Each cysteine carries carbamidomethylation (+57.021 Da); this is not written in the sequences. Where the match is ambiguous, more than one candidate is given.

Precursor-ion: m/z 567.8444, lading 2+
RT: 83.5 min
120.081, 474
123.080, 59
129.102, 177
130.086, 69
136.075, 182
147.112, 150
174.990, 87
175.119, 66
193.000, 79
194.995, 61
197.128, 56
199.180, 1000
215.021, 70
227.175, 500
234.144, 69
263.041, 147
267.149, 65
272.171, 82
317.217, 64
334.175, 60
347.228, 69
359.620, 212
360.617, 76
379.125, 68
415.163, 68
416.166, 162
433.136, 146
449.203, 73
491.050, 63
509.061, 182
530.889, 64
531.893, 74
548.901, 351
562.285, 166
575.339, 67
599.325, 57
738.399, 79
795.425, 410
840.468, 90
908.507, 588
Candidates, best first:
1) LLLGYLDISK (almost certain)
Calculated mass: 1133.6696 Da; Mass error: +4.1 ppm; Intensity explained: 53%; Observed mass: 1133.674 Da; Order not shown by the fragments: L6-D7
Annotated peaks: 129.102 -> y1-H2O | 130.086 -> y1-NH3 | 136.075 -> imm(Y) | 147.112 -> y1 | 199.180 -> a2 | 227.175 -> b2 | 234.144 -> y2 | 334.175 -> internal-LGY | 347.228 -> y3 | 449.203 -> internal-GYLD | 575.339 -> y5 | 738.399 -> y6 | 795.425 -> y7 | 908.507 -> y8

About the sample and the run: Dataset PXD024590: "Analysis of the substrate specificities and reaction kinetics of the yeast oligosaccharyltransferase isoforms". The biological source of the sample is Saccharomyces cerevisiae. Conditions of this sample: strain: BY4742 derivative; material: purified oligosaccharyltransferase complex; genotype: OST3 complex only (ost6 deletion, OST3 overexpression, OST4-1D4 tag); extract: tryptic peptides, EndoH deglycosylated. Peptides were generated by digestion with trypsin. The instrument was Q Exactive, and the fragmentation method was HCD.